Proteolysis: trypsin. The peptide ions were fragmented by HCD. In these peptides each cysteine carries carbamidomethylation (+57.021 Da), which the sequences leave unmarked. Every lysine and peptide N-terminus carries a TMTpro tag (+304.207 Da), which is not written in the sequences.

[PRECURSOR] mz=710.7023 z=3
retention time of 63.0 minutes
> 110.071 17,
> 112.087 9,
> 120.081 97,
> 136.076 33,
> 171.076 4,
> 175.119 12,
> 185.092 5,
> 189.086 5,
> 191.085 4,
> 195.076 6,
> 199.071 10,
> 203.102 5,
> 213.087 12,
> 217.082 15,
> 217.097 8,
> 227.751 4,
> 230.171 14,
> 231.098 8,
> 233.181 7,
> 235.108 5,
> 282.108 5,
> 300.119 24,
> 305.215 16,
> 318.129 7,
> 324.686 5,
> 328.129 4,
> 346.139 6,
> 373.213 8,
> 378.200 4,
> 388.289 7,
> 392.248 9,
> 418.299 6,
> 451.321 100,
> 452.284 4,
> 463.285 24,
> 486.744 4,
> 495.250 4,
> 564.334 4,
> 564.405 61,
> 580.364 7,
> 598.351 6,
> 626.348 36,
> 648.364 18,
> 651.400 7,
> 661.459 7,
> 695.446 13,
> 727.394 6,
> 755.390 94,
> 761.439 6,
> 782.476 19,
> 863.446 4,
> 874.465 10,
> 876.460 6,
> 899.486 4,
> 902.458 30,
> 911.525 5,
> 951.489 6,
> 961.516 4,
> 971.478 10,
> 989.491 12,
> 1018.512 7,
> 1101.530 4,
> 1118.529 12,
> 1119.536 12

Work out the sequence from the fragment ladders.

In neutral form, the 3+ precursor at m/z 710.7023 has a mass of 2129.085 Da.

Take water plus a proton (19.018) as the start and read the y series from the C-terminus:
y1 451.321: +432.303 = K(+304.21)
y2 564.405: +113.084 = L/I
y3 695.446: +131.041 = M
y4 782.476: +87.030 = S
y5 911.525: +129.049 = E
Remainder from the last y ion to MH+: 1218.57 = an open gap

b series read N-terminus first; origin at a proton (1.007):
b1 392.248: +391.241 = S with the terminal +304.21
b2 463.285: +71.037 = A
b3 626.348: +163.063 = Y
b4 755.390: +129.042 = E
b5 902.458: +147.068 = F
b6 989.491: +87.033 = S
b7 1118.529: +129.038 = E

Across the two ladders, b 1118.529 to the complement of y 911.525: 101.05 = T

The spectrum is assigned to SAYEFSETESMLK, calculated mass 2129.085 Da. The mass differences alone cannot distinguish L from I.

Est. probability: 99%
Ions assigned: 120.081 = imm F; 136.076 = imm Y; 189.086 = int SE-CO; 199.071 = int SE-H2O; 203.102 = int ET-CO; 213.087 = int ET-H2O; 217.082 = int SE; 231.098 = int ET; 235.108 = int AY; 300.119 = int SET-H2O; 305.215 = cleaved tag; 318.129 = int SET; 392.248 = b1; 451.321 = y1; 463.285 = b2; 564.405 = y2; 598.351 = a3; 626.348 = b3; 695.446 = y3; 727.394 = a4; 755.390 = b4; 782.476 = y4; 874.465 = a5; 902.458 = b5; 911.525 = y5; 971.478 = b6-H2O; 989.491 = b6; 1118.529 = b7; 1119.536 = b7 isotope